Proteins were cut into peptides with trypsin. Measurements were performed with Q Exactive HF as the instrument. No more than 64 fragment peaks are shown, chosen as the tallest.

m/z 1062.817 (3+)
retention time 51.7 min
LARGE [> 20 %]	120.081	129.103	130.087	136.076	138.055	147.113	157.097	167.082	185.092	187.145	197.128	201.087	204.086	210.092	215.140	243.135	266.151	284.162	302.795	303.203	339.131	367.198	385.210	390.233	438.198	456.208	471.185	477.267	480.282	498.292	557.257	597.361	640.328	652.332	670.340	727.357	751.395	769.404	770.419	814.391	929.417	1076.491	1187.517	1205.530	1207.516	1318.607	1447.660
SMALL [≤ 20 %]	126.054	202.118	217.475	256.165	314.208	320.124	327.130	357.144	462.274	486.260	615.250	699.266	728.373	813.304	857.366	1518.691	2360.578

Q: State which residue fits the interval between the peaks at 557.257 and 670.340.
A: The interval measures 113.083 and matches leucine or isoleucine (L/I), residue mass 113.084.

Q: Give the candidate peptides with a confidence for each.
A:
1) GDPSVTLVGGPSGNDGGNSAEIEFDSSYSSGVK (99%)

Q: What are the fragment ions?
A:
1205.530 → y11
1076.491 → y10
814.391 → y8
215.140 → internal TL
769.404 → b8
477.267 → y5
266.151 → internal PSV-H2O
929.417 → y9
670.340 → b7
167.082 → internal PS-H2O
390.233 → y4
1318.607 → y12
640.328 → y6
120.081 → imm. F
187.145 → internal TL-CO
652.332 → b7-H2O
385.210 → internal PSVT
284.162 → internal PSV
185.092 → internal PS
303.203 → y3
727.357 → y7
129.103 → y1-H2O
438.198 → b5-H2O
339.131 → b4-H2O
456.208 → b5
498.292 → internal PSVTL
557.257 → b6
136.076 → imm. Y
243.135 → internal EI
197.128 → internal TL-H2O
147.113 → y1
597.361 → internal PSVTLV
130.087 → y1-NH3
751.395 → b8-H2O
1447.660 → y13
157.097 → internal VG
471.185 → internal PSGND
1187.517 → y11-H2O
201.087 → internal AE
357.144 → b4
314.208 → internal VTL
1518.691 → y14

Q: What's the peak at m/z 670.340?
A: At m/z 670.340: b7, corresponding to the first 7 residues (GDPSVTL), charge 1+.

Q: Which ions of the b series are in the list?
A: b4, b5, b6, b7 and b8.

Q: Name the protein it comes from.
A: Cell surface glycoprotein 1 (ALT_5444, A0AAN4TBB7, Aspergillus lentulus), residues 162 to 194; number of other genes with the same peptide: 2.